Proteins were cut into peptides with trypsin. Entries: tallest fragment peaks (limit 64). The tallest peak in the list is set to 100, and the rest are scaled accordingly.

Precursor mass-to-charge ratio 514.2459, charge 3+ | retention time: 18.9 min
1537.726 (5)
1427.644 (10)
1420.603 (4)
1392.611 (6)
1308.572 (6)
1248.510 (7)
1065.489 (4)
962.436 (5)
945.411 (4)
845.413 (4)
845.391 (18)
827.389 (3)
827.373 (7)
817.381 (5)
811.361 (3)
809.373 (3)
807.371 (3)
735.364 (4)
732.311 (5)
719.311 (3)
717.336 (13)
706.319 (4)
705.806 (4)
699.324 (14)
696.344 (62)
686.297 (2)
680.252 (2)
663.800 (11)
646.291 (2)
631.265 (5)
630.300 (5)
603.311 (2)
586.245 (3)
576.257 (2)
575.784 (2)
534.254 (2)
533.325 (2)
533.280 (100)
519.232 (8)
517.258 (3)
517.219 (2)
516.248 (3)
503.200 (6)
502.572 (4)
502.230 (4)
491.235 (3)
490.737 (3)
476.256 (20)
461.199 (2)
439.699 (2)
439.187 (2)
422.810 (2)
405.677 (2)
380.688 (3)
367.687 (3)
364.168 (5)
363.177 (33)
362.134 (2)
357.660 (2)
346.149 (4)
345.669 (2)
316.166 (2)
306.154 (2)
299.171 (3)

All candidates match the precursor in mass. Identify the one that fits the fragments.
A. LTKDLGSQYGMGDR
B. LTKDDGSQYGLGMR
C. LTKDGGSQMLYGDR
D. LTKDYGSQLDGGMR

Candidate B: LTKDDGSQYGLGMR.

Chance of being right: 0.99
Labelled peaks: 306.154 = y2; 346.149 = y3-NH3; 363.177 = y3; 476.256 = y4; 516.248 = y5-NH3; 533.280 = y5; 630.300 = b6; 663.800 = y12++; 696.344 = y6; 699.324 = b7-H2O; 705.806 = y13-NH3++; 717.336 = b7; 807.371 = y7-NH3; 827.389 = b8-H2O; 845.391 = b8; 1065.489 = b10; 1308.572 = y12-H2O; 1427.644 = y13